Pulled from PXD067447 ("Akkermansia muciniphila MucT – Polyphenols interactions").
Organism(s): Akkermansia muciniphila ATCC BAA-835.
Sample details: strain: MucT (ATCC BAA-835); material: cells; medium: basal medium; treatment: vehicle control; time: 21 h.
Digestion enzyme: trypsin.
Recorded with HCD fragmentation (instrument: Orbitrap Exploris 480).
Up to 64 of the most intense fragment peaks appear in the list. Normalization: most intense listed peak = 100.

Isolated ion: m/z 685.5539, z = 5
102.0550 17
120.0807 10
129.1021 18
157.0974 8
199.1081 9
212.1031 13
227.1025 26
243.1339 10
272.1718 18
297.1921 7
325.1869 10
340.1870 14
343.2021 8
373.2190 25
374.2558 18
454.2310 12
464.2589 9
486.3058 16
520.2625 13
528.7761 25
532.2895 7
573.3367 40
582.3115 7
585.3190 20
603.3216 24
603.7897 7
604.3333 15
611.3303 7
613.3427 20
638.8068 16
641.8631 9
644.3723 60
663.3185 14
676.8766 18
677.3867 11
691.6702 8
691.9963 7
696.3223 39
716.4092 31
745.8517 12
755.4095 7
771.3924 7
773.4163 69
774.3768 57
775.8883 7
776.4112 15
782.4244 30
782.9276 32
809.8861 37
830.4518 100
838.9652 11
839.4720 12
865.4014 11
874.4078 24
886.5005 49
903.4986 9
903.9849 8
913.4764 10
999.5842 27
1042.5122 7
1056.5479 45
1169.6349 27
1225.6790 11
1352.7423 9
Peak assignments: 374.2558 = y_3 +ARK; 663.3185 = y_6 +ACD; 776.4112 = y_7 +L; 913.4764 = y_8 +H; 1042.5122 = y_9 +E; 638.8068 = y_11 2+ +AY; 696.3223 = y_12 2+ +D; 745.8517 = y_13 2+ +V; 774.3768 = y_14 2+ +G; 809.8861 = y_15 2+ +A; 874.4078 = y_16 2+ +E; 157.0974 = b_2 +VG; 343.2021 = b_4 +VS; 1352.7423 = b_13; 676.8766 = b_13 2+; 782.4244 = b_16 2+ +PGG; 838.9652 = b_17 2+ +I; 903.4986 = b_18 2+ +E; 865.4014 = y_16-H2O 2+; 325.1869 = b_4-H2O; 716.4092 = b_14-H2O 2+; 773.4163 = b_16-H2O 2+; 830.4518 = b_17-NH3 2+; 129.1021 = a_2; 212.1031 = PGG internal; 243.1339 = IE internal; 454.2310 = PGGIE internal; 102.0550 = Imm-E; 120.0807 = Imm-F; 782.9276 = b_16 2+ iso1; 839.4720 = b_17 2+ iso1
Rank 1: VGVSPFGIWRPGVPGGIEAGVDAYEHLACDARK [probable, 90%]
Modified residues: none | Precursor error: +4.0 ppm | Neutral mass: 3422.733 Da
Another precursor seems to contribute: RDLFALNPELLEASITPR, charge 3, m/z 685.71; its peaks: 272.1718 = y_2; 373.2190 = y_3; 486.3058 = y_4; 532.2895 = b_4; 573.3367 = y_5; 603.3216 = b_5; 644.3723 = y_6; 886.5005 = y_8; 999.5842 = y_9; 1056.5479 = b_9; 1169.6349 = b_10; 1225.6790 = y_11